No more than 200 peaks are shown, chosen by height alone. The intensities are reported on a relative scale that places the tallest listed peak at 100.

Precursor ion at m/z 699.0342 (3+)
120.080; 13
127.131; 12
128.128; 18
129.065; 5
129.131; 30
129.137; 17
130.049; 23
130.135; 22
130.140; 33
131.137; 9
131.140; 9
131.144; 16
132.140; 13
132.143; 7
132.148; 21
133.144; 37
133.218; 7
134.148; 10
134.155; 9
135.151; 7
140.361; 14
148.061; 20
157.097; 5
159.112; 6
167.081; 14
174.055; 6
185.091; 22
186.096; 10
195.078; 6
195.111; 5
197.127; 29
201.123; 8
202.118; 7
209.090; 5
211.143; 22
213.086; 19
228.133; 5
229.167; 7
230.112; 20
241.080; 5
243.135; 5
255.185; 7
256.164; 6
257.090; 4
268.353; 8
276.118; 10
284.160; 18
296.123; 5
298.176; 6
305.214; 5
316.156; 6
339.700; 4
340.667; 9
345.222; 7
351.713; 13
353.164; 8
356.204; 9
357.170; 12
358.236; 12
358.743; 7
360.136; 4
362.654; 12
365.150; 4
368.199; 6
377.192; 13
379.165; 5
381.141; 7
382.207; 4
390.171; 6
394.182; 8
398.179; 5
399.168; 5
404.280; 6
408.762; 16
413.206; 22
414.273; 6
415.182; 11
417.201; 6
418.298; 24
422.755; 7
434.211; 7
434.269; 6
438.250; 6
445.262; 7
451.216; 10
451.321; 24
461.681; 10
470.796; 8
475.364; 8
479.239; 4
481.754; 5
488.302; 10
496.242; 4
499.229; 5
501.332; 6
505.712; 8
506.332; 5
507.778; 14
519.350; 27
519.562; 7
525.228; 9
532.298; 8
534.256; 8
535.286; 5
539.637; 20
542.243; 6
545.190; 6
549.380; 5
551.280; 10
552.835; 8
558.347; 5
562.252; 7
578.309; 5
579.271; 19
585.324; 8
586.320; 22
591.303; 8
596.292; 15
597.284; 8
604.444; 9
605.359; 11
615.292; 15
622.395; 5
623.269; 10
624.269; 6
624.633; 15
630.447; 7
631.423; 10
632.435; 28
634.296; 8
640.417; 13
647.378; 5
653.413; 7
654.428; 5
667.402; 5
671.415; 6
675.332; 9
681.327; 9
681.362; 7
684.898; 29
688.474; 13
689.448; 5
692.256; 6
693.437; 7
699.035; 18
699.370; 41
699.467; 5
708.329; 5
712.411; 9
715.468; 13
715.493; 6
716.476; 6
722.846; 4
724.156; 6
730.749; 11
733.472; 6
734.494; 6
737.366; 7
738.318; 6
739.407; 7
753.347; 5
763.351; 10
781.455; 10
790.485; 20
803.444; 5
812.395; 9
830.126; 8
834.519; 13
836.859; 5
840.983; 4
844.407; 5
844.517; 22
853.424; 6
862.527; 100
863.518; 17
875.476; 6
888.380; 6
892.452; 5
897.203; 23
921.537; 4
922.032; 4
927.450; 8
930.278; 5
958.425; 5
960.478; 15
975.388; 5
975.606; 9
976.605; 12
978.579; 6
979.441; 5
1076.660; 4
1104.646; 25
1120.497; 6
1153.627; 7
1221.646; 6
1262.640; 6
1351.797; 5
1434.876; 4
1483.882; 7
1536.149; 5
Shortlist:
1. [TMTpro]-ITLTEIEPSVETTTQE | 0.99
Modifications: a TMTpro tag on the N-terminus
Formula: C84[13C]7H152N18[15N]2O35
Error: -4.6 ppm
Explained intensity: 35%
From protein: Reticulon-1 (RTN1, Q16799)
Protein positions: 283-298
Peptide ends: one end was not made by the enzyme
Order not shown by the fragments: P8-E11
Annotation: 148.061 = y1, 276.118 = y2, 579.271 = y5, 1120.497 = y10, 418.298 = b1, 519.350 = b2, 632.435 = b3, 733.472 = b4, 862.527 = b5, 975.606 = b6, 1104.646 = b7, 130.049 = y1-H2O, 360.136 = y3-NH3, 501.332 = b2-H2O, 715.468 = b4-H2O, 844.517 = b5-H2O, 604.444 = a3, 1076.660 = a7, 699.035 = p^3+, 284.160 = int PSV, 413.206 = int EPSV, 417.201 = int SVET, 305.214 = whole tag, 127.131 = reporter, 128.128 = reporter, 129.131 = reporter, 129.137 = reporter, 130.135 = reporter, 130.140 = reporter, 131.137 = reporter, 131.140 = reporter, 131.144 = reporter, 132.140 = reporter, 132.143 = reporter, 132.148 = reporter, 133.144 = reporter, 134.148 = reporter, 134.155 = reporter, 135.151 = reporter, 699.370 = p^3+ isotope, 716.476 = b4-H2O isotope

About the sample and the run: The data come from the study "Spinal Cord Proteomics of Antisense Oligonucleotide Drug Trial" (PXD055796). The sample was taken from Homo sapiens. The sample: run type: fraction series; material: spinal cord tissue; extract: high-pH reversed-phase peptide fraction; fraction: 54. Peptides were produced with trypsin as the protease. Note that the data were acquired on Orbitrap Astral with HCD fragmentation.